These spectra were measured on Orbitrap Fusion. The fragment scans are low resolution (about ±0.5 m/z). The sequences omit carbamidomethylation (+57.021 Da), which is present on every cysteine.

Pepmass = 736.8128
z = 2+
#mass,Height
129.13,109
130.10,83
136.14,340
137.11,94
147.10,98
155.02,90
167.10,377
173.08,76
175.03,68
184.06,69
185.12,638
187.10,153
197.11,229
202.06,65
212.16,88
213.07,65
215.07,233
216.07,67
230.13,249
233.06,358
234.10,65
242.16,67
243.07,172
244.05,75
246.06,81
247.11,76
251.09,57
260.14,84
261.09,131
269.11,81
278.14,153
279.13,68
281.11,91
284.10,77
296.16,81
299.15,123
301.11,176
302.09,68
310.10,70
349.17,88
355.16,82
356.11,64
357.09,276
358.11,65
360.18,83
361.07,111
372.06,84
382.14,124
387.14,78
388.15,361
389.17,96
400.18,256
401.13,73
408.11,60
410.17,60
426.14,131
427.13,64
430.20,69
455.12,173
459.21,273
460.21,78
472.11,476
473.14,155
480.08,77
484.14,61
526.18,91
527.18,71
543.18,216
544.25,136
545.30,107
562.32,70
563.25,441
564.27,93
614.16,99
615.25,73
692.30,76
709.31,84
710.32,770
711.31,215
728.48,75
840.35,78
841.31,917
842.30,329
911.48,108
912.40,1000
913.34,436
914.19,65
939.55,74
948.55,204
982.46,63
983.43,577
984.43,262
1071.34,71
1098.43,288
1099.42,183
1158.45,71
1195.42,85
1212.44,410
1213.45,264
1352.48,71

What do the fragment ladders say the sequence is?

The precursor at m/z 736.8128, charge 2+, has a neutral mass of 1471.611 Da.

From the C-terminus, the y series, with water plus one proton (19.018) as its origin:
y? 185.12: +166.10 = a gap, left open
y? 299.15: +114.03 = N
y? 400.18: +101.03 = T
y? 563.25: +163.07 = Y
y? 710.32: +147.07 = F
y? 841.31: +130.99 = M
y? 912.40: +71.09 = A
y? 983.43: +71.03 = A
y? 1098.43: +115.00 = D
y? 1212.44: +114.01 = N
Gap from the last y ion to MH+: 260.18 = possibly E + M, or F + L/I, or L/I + M(+15.99), or P + Y

These singly charged ions give only part of the sequence: (260.18 Da)NDAAMFYTN(166.10 Da).

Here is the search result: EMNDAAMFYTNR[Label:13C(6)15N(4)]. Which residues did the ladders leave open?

Gap 260.18 -> EM (260.083)
Gap 166.10 -> R[Label:13C(6)15N(4)] (166.109)
The peptide's calculated mass is 1471.610 Da.

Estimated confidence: 99%
Interpreted peaks:
185.12 → y1
299.15 → y2
400.18 → y3
563.25 → y4
710.32 → y5
841.31 → y6
912.40 → y7
983.43 → y8
1098.43 → y9
1212.44 → y10
261.09 → b2
167.10 → y1-H2O
281.11 → y2-H2O
382.14 → y3-H2O
692.30 → y5-H2O
243.07 → b2-H2O
357.09 → b3-H2O
472.11 → b4-H2O
543.18 → b5-H2O
614.16 → b6-H2O
233.06 → a2
136.14 → imm. Y
401.13 → y3 M+1
564.27 → y4 M+1
711.31 → y5 M+1
842.30 → y6 M+1
913.34 → y7 M+1
984.43 → y8 M+1
1099.42 → y9 M+1
1213.45 → y10 M+1